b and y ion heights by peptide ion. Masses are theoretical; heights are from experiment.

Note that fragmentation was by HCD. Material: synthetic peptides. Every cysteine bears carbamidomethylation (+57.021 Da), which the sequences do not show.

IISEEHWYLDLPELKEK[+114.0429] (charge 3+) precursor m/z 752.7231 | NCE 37
[227.175,22] [b2]
[261.156,23] [y1]
[314.207,4] [b3]
[390.198,22] [y2]
[429.240,47] [y6^2]
[518.293,64] [y3]
[572.293,7] [b5]
[631.377,54] [y4]
[643.806,2] [b10^2]
[681.369,18] [y10^2]
[709.352,33] [b6]
[760.420,28] [y5]
[857.473,100] [y6]
[895.431,31] [b7]
[970.557,10] [y7]
[1058.494,24] [b8]
[1085.584,5] [y8]
[1171.578,9] [b9]
[1198.668,3] [y9]
[1286.605,42] [b10]
[1361.731,4] [y10]
[1547.810,3] [y11]

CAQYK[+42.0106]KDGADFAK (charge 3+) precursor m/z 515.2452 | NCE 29
[147.113,86] [y1]
[218.150,24] [y2]
[232.075,55] [b2]
[360.134,43] [b3]
[365.218,34] [y3]
[426.217,38] [y8^2]
[468.716,9] [b7^2]
[480.245,20] [y4]
[511.269,60] [y9^2]
[523.197,12] [b4]
[590.259,10] [b10^2]
[592.801,100] [y10^2]
[608.304,46] [y6]
[656.830,91] [y11^2]
[692.349,82] [y12^2]
[693.302,6] [b5]
[723.331,70] [y7]
[851.426,48] [y8]
[1021.531,21] [y9]

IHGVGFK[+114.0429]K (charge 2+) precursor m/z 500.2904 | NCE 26
[147.113,3] [y1]
[251.150,52] [b2]
[308.172,8] [b3]
[389.251,4] [y2]
[407.240,6] [b4]
[427.238,1] [b7^2]
[443.748,97] [y7^2]
[536.319,2] [y3]
[593.341,15] [y4]
[611.330,2] [b6]
[692.409,8] [y5]
[749.430,100] [y6]
[853.468,4] [b7]
[886.489,3] [y7]

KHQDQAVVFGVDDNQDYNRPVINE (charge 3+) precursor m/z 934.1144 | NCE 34
[148.060,21] [y1]
[262.103,77] [y2]
[266.161,28] [b2]
[354.675,27] [b6^2]
[375.187,17] [y3]
[394.220,15] [b3]
[404.209,43] [b7^2]
[453.743,17] [b8^2]
[509.247,23] [b4]
[527.277,9] [b9^2]
[555.788,10] [b10^2]
[571.309,20] [y5]
[605.322,7] [b11^2]
[624.304,3] [y10^2]
[637.305,12] [b5]
[708.342,48] [b6]
[720.349,4] [b13^2]
[727.410,29] [y6]
[807.411,100] [b7]
[841.453,39] [y7]
[906.479,70] [b8]
[1004.516,51] [y8]
[1053.548,22] [b9]
[1110.569,27] [b10]
[1115.517,5] [b19^2]
[1119.543,51] [y9]
[1209.637,9] [b11]
[1213.578,8] [b21^2]
[1247.601,9] [y10]
[1361.644,7] [y11]
[1476.671,3] [y12]